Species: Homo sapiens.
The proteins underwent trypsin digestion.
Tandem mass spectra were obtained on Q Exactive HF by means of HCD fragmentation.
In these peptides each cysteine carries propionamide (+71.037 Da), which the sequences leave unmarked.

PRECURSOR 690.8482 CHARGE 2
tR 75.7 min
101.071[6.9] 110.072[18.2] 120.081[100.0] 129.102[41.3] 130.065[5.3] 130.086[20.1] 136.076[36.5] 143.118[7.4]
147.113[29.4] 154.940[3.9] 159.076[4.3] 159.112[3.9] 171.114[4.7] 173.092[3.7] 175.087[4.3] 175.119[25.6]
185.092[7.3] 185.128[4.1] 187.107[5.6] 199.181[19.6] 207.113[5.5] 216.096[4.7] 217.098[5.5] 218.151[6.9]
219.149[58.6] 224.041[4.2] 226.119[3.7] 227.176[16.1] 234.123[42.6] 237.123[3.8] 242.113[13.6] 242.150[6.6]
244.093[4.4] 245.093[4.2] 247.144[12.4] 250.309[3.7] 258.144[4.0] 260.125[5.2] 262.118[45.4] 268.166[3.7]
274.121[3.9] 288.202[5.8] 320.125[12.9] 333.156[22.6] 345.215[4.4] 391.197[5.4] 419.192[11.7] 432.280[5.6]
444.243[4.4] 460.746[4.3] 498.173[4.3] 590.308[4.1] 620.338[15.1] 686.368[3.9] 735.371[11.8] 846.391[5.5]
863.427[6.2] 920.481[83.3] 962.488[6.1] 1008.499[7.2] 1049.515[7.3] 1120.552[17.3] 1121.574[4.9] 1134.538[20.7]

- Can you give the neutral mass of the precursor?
  Take the m/z, subtract 1.00728, multiply what remains by 2, and you get 1379.682 Da.

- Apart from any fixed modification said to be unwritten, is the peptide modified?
  No, nothing to report.

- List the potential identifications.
  - VFGDVQDGMTIAK	99%

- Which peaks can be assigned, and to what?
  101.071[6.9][immonium Q] 110.072[18.2][n/a] 120.081[100.0][immonium F] 129.102[41.3][y1-H2O] 130.065[5.3][n/a] 130.086[20.1][y1-NH3] 136.076[36.5][n/a] 143.118[7.4][n/a]
147.113[29.4][y1] 154.940[3.9][n/a] 159.076[4.3][n/a] 159.112[3.9][n/a] 171.114[4.7][n/a] 173.092[3.7][n/a] 175.087[4.3][n/a] 175.119[25.6][n/a]
185.092[7.3][n/a] 185.128[4.1][n/a] 187.107[5.6][n/a] 199.181[19.6][n/a] 207.113[5.5][n/a] 216.096[4.7][n/a] 217.098[5.5][n/a] 218.151[6.9][y2]
219.149[58.6][a2] 224.041[4.2][n/a] 226.119[3.7][n/a] 227.176[16.1][n/a] 234.123[42.6][n/a] 237.123[3.8][n/a] 242.113[13.6][n/a] 242.150[6.6][n/a]
244.093[4.4][n/a] 245.093[4.2][n/a] 247.144[12.4][b2] 250.309[3.7][n/a] 258.144[4.0][n/a] 260.125[5.2][n/a] 262.118[45.4][n/a] 268.166[3.7][n/a]
274.121[3.9][n/a] 288.202[5.8][n/a] 320.125[12.9][int FGD] 333.156[22.6][n/a] 345.215[4.4][n/a] 391.197[5.4][a4] 419.192[11.7][b4] 432.280[5.6][y4]
444.243[4.4][n/a] 460.746[4.3][n/a] 498.173[4.3][n/a] 590.308[4.1][n/a] 620.338[15.1][y6] 686.368[3.9][n/a] 735.371[11.8][y7] 846.391[5.5][y8-NH3]
863.427[6.2][y8] 920.481[83.3][n/a] 962.488[6.1][y9] 1008.499[7.2][n/a] 1049.515[7.3][n/a] 1120.552[17.3][n/a] 1121.574[4.9][n/a] 1134.538[20.7][y11]

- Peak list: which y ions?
  y1, y2, y4, y6, y7, y8, y9 and y11.